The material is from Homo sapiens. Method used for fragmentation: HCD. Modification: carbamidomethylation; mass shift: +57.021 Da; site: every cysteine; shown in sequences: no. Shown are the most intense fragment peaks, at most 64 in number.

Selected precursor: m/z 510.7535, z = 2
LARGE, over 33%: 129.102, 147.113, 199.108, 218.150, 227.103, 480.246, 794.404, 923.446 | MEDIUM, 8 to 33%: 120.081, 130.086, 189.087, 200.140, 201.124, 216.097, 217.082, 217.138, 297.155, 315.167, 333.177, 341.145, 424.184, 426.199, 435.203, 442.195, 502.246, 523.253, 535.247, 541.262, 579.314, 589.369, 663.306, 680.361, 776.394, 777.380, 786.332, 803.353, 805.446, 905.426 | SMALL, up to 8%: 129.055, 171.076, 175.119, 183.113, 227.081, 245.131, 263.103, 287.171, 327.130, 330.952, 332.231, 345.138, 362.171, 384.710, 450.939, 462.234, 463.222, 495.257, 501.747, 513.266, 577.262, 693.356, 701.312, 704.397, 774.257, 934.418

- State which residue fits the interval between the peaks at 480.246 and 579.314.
  Measured gap 99.068 versus residue mass 99.068: a match to valine (V).

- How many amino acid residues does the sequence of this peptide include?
  Residues: 9.

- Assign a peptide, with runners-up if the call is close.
  PQ[Deamidated]NTVFDAK
Confidence: confident
Other possibilities: n/a

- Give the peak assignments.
  m/z 218.15: y2
m/z 199.11: a2
m/z 794.40: y7
m/z 923.45: y8
m/z 227.10: b2
m/z 480.25: y4
m/z 129.10: y1-H2O
m/z 147.11: y1
m/z 120.08: immonium F
m/z 341.15: b3
m/z 680.36: y6
m/z 579.31: y5
m/z 130.09: y1-NH3
m/z 333.18: y3
m/z 776.39: y7-H2O
m/z 442.20: b4
m/z 424.18: b4-H2O
m/z 523.25: b5-H2O
m/z 777.38: y7-NH3
m/z 315.17: y3-H2O
m/z 803.35: b7
m/z 201.12: y2-NH3
m/z 216.10: internal-NT
m/z 200.14: y2-H2O
m/z 502.25: p-NH3 2+
m/z 786.33: b7-NH3
m/z 541.26: b5
m/z 263.10: internal-FD
m/z 345.14: internal-Q[Deamidated]NT
m/z 327.13: internal-Q[Deamidated]NT-H2O
m/z 513.27: a5
m/z 501.75: p-H2O 2+
m/z 462.23: y4-H2O
m/z 362.17: internal-VFD
m/z 463.22: y4-NH3

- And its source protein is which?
  Heat shock 70 kDa protein 1-like (HSPA1L, P34931), residues 65 to 73; the same sequence is also encoded elsewhere (other genes: 2).

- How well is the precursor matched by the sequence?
  Error +0.1 ppm vs. calculated m/z 510.7535.